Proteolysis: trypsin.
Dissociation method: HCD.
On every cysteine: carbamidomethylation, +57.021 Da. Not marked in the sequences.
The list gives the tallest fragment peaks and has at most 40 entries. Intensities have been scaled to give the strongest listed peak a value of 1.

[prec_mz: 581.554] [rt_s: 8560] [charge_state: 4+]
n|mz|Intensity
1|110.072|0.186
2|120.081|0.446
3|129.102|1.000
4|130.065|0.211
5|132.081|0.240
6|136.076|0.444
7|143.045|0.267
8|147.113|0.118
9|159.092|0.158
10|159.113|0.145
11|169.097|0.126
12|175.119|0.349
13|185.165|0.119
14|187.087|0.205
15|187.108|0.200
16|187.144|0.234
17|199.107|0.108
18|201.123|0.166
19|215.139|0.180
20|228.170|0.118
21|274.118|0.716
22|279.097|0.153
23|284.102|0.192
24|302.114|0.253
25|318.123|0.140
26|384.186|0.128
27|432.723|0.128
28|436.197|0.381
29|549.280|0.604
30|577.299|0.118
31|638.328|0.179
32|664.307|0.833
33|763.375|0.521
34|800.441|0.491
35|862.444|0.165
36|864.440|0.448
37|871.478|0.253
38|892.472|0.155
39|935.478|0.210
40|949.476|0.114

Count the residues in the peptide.
Number of residues: 21.

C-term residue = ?
Arginine, symbol R.

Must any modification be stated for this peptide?
Yes. Modification(s): oxidation on M4.

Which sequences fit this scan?
LTGM(+15.99)AFRVPTANVSVVDLTCR
Estimated probability: 99%
Alternative assignments: -

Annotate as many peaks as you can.
y1 = 175.12, y3 = 436.20, y4 = 549.28, y5 = 664.31, y6 = 763.38, y7 = 862.44, y8 = 949.48, b2 = 215.14, b8 = 892.47, b12(2+) = 638.33, y2-NH3 = 318.12, a2 = 187.14, parent-NH3(4+) = 577.30, PTAN internal = 384.19, imm. F = 120.08

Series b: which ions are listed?
b2, b8 and b12.